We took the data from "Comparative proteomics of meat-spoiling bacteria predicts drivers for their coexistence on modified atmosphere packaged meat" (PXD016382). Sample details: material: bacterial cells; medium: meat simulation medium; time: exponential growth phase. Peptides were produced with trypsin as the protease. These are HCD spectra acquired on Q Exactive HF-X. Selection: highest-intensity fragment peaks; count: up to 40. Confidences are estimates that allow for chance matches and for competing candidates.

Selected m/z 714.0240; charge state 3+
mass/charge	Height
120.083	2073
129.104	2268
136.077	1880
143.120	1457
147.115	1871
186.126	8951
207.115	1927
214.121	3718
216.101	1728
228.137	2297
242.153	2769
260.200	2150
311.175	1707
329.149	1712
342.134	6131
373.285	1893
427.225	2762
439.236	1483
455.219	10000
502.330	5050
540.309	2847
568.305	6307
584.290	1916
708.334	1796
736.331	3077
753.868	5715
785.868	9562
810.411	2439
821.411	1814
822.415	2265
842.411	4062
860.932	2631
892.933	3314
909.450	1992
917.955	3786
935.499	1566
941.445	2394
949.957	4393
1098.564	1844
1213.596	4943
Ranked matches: {"AGINTIVELTDRTEADM(ox)M(ox)K": "90%"}
Calculated mass: 2139.0188 Da
Precursor error: +14.7 ppm
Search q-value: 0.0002
Protein match: DNA-directed RNA polymerase subunit alpha (rpoA, A0AB35G077)
Species: Leuconostoc gelidum
Order taken from the database: A1-I3, E8-M18
Annotated peaks:
y1-H2O	129.10
y1	147.12
b3	242.15
b5-H2O	439.24
y12++	736.33
y13-CH4SO++	753.87
y13++	785.87
y14-CH4SO++	810.41
y14++	842.41
y15-CH4SO++	860.93
y15++	892.93
y16-CH4SO++	917.96
y16-NH3++	941.45
y16++	949.96